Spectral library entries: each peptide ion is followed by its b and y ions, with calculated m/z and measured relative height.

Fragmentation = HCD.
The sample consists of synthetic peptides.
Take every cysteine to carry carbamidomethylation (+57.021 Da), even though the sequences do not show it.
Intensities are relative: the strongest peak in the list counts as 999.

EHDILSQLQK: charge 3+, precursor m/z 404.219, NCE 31
147.11 : 589 (y1)
194.63 : 19 (y3 2+)
248.11 : 31 (b4 2+)
258.66 : 17 (y4 2+)
267.11 : 318 (b2)
275.17 : 200 (y2)
302.18 : 137 (y5 2+)
304.66 : 20 (b5 2+)
348.17 : 46 (b6 2+)
358.72 : 21 (y6 2+)
382.14 : 870 (b3)
388.26 : 415 (y3)
468.74 : 12 (b8 2+)
495.22 : 999 (b4)
516.31 : 229 (y4)
541.30 : 31 (y9 2+)
603.35 : 889 (y5)
608.30 : 271 (b5)
695.34 : 72 (b6)
716.43 : 17 (y6)
823.39 : 71 (b7)

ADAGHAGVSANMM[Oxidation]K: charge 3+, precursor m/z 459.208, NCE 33
147.11 : 436 (y1)
187.07 : 999 (b2)
294.15 : 687 (y2)
425.19 : 389 (y3)
452.19 : 453 (b5)
531.25 : 238 (y10 2+)
539.23 : 537 (y4)
580.25 : 394 (b7)
595.28 : 216 (y12 2+)
610.27 : 370 (y5)
652.79 : 172 (y13 2+)
679.32 : 261 (b8)
697.30 : 460 (y6)
766.35 : 186 (b9)
853.39 : 383 (y8)
924.43 : 455 (y9)

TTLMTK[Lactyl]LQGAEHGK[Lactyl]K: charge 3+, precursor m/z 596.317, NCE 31
147.11 : 999 (y1)
203.10 : 579 (b2)
316.19 : 230 (b3)
347.23 : 6 (y2)
371.20 : 160 (y6 2+)
399.71 : 63 (y7 2+)
404.25 : 109 (y3)
463.74 : 51 (y8 2+)
495.27 : 22 (b8 2+)
520.28 : 181 (y9 2+)
541.31 : 187 (y4)
559.30 : 24 (b10 2+)
620.34 : 236 (y10 2+)
670.35 : 127 (y5)
670.86 : 649 (y11 2+)
736.38 : 417 (y12 2+)
741.39 : 101 (y6)
748.39 : 19 (b6)
792.92 : 173 (y13 2+)
798.41 : 542 (y7)
843.45 : 70 (y14 2+)
926.47 : 263 (y8)
989.53 : 47 (b8)
1039.55 : 210 (y9)
1046.56 : 10 (b9)
1239.67 : 43 (y10)
1340.72 : 16 (y11)

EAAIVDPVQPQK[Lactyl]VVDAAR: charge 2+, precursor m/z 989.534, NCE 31
175.12 : 445 (y1)
201.09 : 250 (b2)
246.16 : 41 (y2)
272.12 : 999 (b3)
317.19 : 110 (y3)
385.21 : 448 (b4)
432.22 : 154 (y4)
484.28 : 266 (b5)
528.30 : 7 (y9 2+)
531.29 : 155 (y5)
592.33 : 5 (y10 2+)
599.30 : 142 (b6)
630.36 : 106 (y6)
690.39 : 190 (y12 2+)
696.36 : 53 (b7)
747.90 : 15 (y13 2+)
795.42 : 36 (b8)
830.47 : 32 (y7)
866.96 : 18 (b16 2+)
923.48 : 35 (b9)
925.01 : 31 (y17 2+)
1055.58 : 722 (y9)
1183.64 : 66 (y10)
1282.71 : 38 (y11)
1379.76 : 263 (y12)
1494.79 : 54 (y13)
1593.86 : 28 (y14)

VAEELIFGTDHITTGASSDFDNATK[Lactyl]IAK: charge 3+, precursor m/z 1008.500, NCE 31
147.11 : 345 (y1)
171.11 : 883 (b2)
218.15 : 482 (y2)
300.16 : 520 (b3)
331.23 : 389 (y3)
409.24 : 3 (y7 2+)
429.20 : 693 (b4)
531.35 : 273 (y4)
540.29 : 12 (y9 2+)
542.28 : 999 (b5)
606.80 : 13 (b11 2+)
632.40 : 290 (y5)
641.32 : 6 (y11 2+)
655.37 : 295 (b6)
663.34 : 25 (b12 2+)
703.43 : 453 (y6)
799.39 : 56 (y15 2+)
802.43 : 85 (b7)
817.48 : 387 (y7)
828.42 : 38 (b16 2+)
849.91 : 11 (y16 2+)
859.46 : 40 (b8)
932.50 : 376 (y8)
960.50 : 69 (b9)
974.98 : 82 (y18 2+)
1032.50 : 83 (y19 2+)
1046.50 : 19 (b20 2+)
1079.57 : 258 (y9)
1083.02 : 115 (y20 2+)
1104.01 : 116 (b21 2+)
1111.53 : 482 (y21 2+)
1185.07 : 865 (y22 2+)
1194.60 : 363 (y10)
1196.55 : 49 (b23 2+)
1212.59 : 77 (b11)
1241.61 : 566 (y23 2+)
1281.63 : 213 (y11)
1298.15 : 267 (y24 2+)
1325.67 : 32 (b12)
1362.67 : 53 (y25 2+)
1368.66 : 350 (y12)
1426.72 : 101 (b13)
1427.19 : 53 (y26 2+)
1439.70 : 79 (y13)
1462.71 : 90 (y27 2+)
1496.72 : 91 (y14)
1527.77 : 3 (b14)
1584.79 : 8 (b15)
1597.77 : 78 (y15)
1655.83 : 92 (b16)
1698.82 : 201 (y16)
1742.86 : 17 (b17)
1811.90 : 18 (y17)

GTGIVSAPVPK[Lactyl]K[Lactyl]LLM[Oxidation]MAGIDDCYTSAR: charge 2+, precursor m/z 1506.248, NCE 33
159.08 : 328 (b2)
175.12 : 999 (y1)
216.10 : 223 (b3)
329.18 : 959 (b4)
333.19 : 585 (y3)
428.25 : 507 (b5)
434.24 : 556 (y4)
515.28 : 256 (b6)
586.32 : 410 (b7)
597.30 : 318 (y5)
683.37 : 280 (b8)
782.44 : 440 (b9)
1157.49 : 353 (y10)

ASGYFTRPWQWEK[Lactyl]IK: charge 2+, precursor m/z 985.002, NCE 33
147.11 : 678 (y1)
159.08 : 165 (b2)
260.20 : 638 (y2)
379.16 : 119 (b4)
460.31 : 792 (y3)
589.36 : 257 (y4)
597.79 : 131 (b10 2+)
722.39 : 162 (y10 2+)
775.43 : 346 (y5)
783.38 : 701 (b7)
855.41 : 120 (b13 2+)
1066.51 : 315 (b9)
1186.63 : 266 (y8)
1194.57 : 992 (b10)
1380.65 : 327 (b11)
1443.77 : 139 (y10)
1509.69 : 999 (b12)
1709.81 : 441 (b13)

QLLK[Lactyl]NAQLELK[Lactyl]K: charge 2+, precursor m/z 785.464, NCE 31
147.11 : 509 (y1)
242.15 : 487 (b2)
347.23 : 810 (y2)
355.23 : 348 (b3)
460.31 : 343 (y3)
555.35 : 81 (b4)
589.36 : 520 (y4)
608.35 : 61 (y9 2+)
664.89 : 48 (y10 2+)
702.44 : 238 (y5)
721.43 : 8 (y11 2+)
740.43 : 74 (b6)
830.50 : 265 (y6)
901.54 : 293 (y7)
1015.58 : 999 (y8)
1215.69 : 333 (y9)
1223.70 : 16 (b10)
1328.78 : 555 (y10)

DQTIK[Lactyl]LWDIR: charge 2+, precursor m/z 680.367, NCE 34
175.12 : 919 (y1)
244.09 : 426 (b2)
288.20 : 999 (y2)
345.14 : 142 (b3)
589.31 : 282 (y4)
702.39 : 454 (y5)
902.51 : 764 (y6)
1015.59 : 399 (y7)
1116.64 : 466 (y8)

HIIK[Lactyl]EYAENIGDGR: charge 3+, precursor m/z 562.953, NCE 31
175.12 : 395 (y1)
232.14 : 844 (y2)
251.15 : 255 (b2)
259.14 : 62 (y5 2+)
282.68 : 214 (b4 2+)
316.16 : 176 (y6 2+)
347.17 : 140 (y3)
347.20 : 131 (b5 2+)
364.23 : 151 (b3)
404.19 : 999 (y4)
428.73 : 92 (b6 2+)
464.25 : 145 (b7 2+)
517.27 : 235 (y5)
564.35 : 230 (b4)
631.32 : 457 (y6)
642.34 : 20 (b10 2+)
693.39 : 814 (b5)
760.36 : 335 (y7)
775.40 : 25 (y13 2+)
831.40 : 203 (y8)
856.46 : 358 (b6)
927.49 : 221 (b7)
994.46 : 16 (y9)
1056.54 : 34 (b8)
1123.50 : 18 (y10)
1170.58 : 179 (b9)

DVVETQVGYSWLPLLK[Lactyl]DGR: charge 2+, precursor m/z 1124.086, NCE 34
175.12 : 210 (y1)
215.10 : 244 (b2)
232.14 : 458 (y2)
314.17 : 282 (b3)
347.17 : 143 (y3)
443.21 : 170 (b4)
544.26 : 136 (b5)
547.28 : 186 (y4)
870.50 : 999 (y7)
983.59 : 213 (y8)
1169.67 : 259 (y9)
1256.70 : 298 (y10)
1419.76 : 103 (y11)
1476.78 : 704 (y12)
1575.85 : 224 (y13)
1703.91 : 87 (y14)

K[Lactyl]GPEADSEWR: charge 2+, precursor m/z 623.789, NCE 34
175.12 : 314 (y1)
258.14 : 268 (b2)
355.20 : 76 (b3)
361.20 : 363 (y2)
484.24 : 51 (b4)
490.24 : 37 (y3)
495.22 : 542 (y8 2+)
523.73 : 19 (y9 2+)
555.28 : 18 (b5)
577.27 : 441 (y4)
670.30 : 12 (b6)
692.30 : 367 (y5)
763.34 : 756 (y6)
892.38 : 444 (y7)
989.43 : 964 (y8)
1046.45 : 999 (y9)

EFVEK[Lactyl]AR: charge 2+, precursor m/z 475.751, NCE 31
175.12 : 183 (y1)
246.16 : 240 (y2)
277.12 : 144 (b2)
288.16 : 26 (y4 2+)
337.70 : 90 (y5 2+)
376.19 : 19 (b3)
411.23 : 38 (y6 2+)
446.27 : 504 (y3)
505.23 : 6 (b4)
575.31 : 999 (y4)
674.38 : 672 (y5)
821.45 : 46 (y6)